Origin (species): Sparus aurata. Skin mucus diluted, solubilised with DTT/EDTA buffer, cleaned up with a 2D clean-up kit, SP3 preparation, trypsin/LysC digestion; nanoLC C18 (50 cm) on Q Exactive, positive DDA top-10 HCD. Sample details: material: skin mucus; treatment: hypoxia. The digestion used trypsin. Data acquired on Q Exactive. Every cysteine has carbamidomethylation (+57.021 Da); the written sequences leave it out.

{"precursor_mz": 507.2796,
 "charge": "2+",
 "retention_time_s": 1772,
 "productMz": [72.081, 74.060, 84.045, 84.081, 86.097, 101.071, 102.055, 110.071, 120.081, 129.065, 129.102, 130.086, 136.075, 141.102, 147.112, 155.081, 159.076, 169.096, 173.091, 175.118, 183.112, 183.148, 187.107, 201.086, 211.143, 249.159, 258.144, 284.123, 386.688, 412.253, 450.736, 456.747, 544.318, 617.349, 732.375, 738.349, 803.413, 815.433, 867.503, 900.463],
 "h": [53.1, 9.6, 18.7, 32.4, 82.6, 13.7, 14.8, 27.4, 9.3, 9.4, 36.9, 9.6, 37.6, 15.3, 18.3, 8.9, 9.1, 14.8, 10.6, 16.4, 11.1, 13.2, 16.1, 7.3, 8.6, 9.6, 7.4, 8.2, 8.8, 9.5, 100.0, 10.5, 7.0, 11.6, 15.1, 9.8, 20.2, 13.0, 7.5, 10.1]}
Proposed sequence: LPADQWRK (confident)
Formula: C46H72N14O12
Error: -0.8 ppm
Share of listed intensity explained: 53%
Backbone bonds with an ion: 5 of 7
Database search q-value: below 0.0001
Neutral mass: 1012.545 Da
Order not shown by the fragments: Q5-R7
Peak labels: 450.736 (y7^2+) | 86.097 (imm(L/I)) | 129.102 (y1-H2O) | 84.081 (imm(K-NH3)) | 803.413 (y6) | 84.045 (imm(Q-NH3)) | 147.112 (y1) | 732.375 (y5) | 101.071 (imm(Q)) | 183.148 (a2) | 617.349 (y4) | 900.463 (y7) | 130.086 (y1-NH3) | 211.143 (b2) | 284.123 (internal-PAD)